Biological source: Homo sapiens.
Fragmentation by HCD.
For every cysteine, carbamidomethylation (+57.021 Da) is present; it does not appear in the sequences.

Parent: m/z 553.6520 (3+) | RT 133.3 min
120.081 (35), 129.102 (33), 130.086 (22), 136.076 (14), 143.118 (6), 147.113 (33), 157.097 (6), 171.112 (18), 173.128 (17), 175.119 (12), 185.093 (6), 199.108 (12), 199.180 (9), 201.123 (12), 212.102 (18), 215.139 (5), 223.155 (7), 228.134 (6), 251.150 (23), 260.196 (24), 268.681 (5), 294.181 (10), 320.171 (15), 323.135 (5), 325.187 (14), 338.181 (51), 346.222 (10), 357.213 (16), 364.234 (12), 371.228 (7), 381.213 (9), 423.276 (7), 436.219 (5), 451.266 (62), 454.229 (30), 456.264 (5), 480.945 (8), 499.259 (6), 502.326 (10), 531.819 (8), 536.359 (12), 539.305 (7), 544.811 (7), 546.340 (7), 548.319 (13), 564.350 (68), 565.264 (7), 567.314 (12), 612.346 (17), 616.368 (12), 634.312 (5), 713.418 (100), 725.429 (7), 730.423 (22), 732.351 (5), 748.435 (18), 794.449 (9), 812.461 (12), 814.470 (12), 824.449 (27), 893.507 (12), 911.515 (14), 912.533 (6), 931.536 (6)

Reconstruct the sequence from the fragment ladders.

Precursor: m/z 553.6520; charge: 3+; neutral mass: 1657.934 Da.

Here is the y series, read from the C-terminus and starting from water plus a proton (19.018):
y1 147.113: +128.095 = K
y2 260.196: +113.083 = L/I
y4 502.326: +242.130 = a gap that could be E + L/I, or K + N
y5 616.368: +114.042 = N
y6 713.418: +97.050 = P
y7 814.470: +101.052 = T
y8 911.515: +97.045 = P
Last y ion to MH+: 747.43 = a gap (residues unknown)

b-ion series, N-terminus onward, starting at 1.007 (a proton):
b2 201.123: +200.116 = a gap that could be L/I + S, or T + V
b3 338.181: +137.058 = H
b4 451.266: +113.085 = L/I
b5 564.350: +113.084 = L/I
b7 748.435: +184.085 = a gap that could be P + S

That gives [200.116 Da]HLL[184.085 Da]PTPN[242.130 Da]LK; these steps do not settle the rest. L is written for L/I.

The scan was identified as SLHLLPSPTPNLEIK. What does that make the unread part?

200.116 Da is SL, whose residues add up to 200.116.
184.085 Da is PS, whose residues add up to 184.085.
242.130 Da is LE, whose residues add up to 242.127.
Total: 1657.940 Da calculated, 1657.934 Da from the precursor.

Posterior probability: 0.99
Annotation: y6 = 713.418; b5 = 564.350; b4 = 451.266; b3 = 338.181; y1 = 147.113; y1-H2O = 129.102; internal-PNLE = 454.229; y2 = 260.196; internal-LH = 251.150; b7-H2O = 730.423; y1-NH3 = 130.086; internal-PT-CO = 171.112; b7 = 748.435; internal-PN = 212.102; a2 = 173.128; y6(2+) = 357.213; b3-H2O = 320.171; internal-PNL = 325.187; y8 = 911.515; y7 = 814.470; y5 = 616.368; internal-PNLEI = 567.314; internal-PT = 199.108; b2 = 201.123; y8-H2O = 893.507; internal-LHL = 364.234; y4 = 502.326; y10-H2O(2+) = 539.305; internal-LH-CO = 223.155; y3-H2O = 371.228; b5-H2O = 546.340; internal-PS = 185.093; internal-NL = 228.134; internal-PS-CO = 157.097; y8(2+) = 456.264